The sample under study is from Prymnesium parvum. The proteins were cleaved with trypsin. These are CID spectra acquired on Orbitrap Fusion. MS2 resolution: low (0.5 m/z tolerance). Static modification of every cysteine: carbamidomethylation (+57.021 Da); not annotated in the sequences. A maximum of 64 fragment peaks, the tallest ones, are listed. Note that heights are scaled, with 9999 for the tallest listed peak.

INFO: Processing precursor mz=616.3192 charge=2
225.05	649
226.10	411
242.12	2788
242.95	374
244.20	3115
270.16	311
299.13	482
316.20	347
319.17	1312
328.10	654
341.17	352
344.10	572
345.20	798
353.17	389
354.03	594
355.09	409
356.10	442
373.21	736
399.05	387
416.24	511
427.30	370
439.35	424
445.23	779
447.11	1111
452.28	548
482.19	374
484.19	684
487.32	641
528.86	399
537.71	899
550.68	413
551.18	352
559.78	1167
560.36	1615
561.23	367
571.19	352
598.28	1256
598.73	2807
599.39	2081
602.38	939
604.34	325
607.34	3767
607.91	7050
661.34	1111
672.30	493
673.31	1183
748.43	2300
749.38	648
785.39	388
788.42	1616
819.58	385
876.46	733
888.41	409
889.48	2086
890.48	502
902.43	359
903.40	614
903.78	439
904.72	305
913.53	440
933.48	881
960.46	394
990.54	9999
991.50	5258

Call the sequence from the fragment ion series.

Charge 2+ and m/z 616.3192 put the neutral mass of the precursor at 1230.624 Da.

y ladder, starting at 19.018 for water plus a proton, read from the C-terminus:
y? 319.17: +300.15 = a gap consistent with H + Y, or N + W
y? 447.11: +127.94 = K/Q
y? 560.36: +113.25 = L/I
y? 661.34: +100.98 = T
y? 748.43: +87.09 = S
y? 819.58: +71.15 = A
y? 876.46: +56.88 = G
y? 933.48: +57.02 = G
y? 990.54: +57.06 = G
Subtract the last y ion from the whole peptide (MH+): 241.09 = a gap consistent with K/Q + L/I

From a start of one proton (1.007), the b ions read from the N-terminal end:
b2 242.12: +241.11 = a gap consistent with K/Q + L/I
b3 299.13: +57.01 = G
b4 356.10: +56.97 = G
b? 484.19: +128.09 = a gap consistent with K/Q, or A + G
b? 571.19: +87.00 = S
b? 672.30: +101.11 = T
b? 785.39: +113.09 = L/I
b? 913.53: +128.14 = K/Q
The last b ion falls 300.09 short of MH+ minus water, which corresponds to a gap consistent with H + Y, or N + W

Combined: (241.11 Da)GGGASTL(K/Q)(300.15 Da). These steps give only the mass of each gap. L stands for leucine or isoleucine, which have the same mass.

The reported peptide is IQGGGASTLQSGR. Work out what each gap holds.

- IQ: calculated 241.143, observed 241.11
- SGR: calculated 300.155, observed 300.15
Calculated mass 1230.632 Da; observed 1230.624 Da.

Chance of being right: 99%
Ion assignments: 225.05: b2-NH3, 242.12: b2, 299.13: b3, 319.17: y3, 328.10: a4, 356.10: b4, 447.11: y4, 484.19: b6, 559.78: y12^2, 560.36: y5, 561.23: y5 iso1, 571.19: b7, 607.34: prec-H2O^2, 661.34: y6, 672.30: b8, 748.43: y7, 749.38: y7 iso1, 785.39: b9, 819.58: y8, 876.46: y9, 913.53: b10, 933.48: y10, 990.54: y11, 991.50: y11 iso1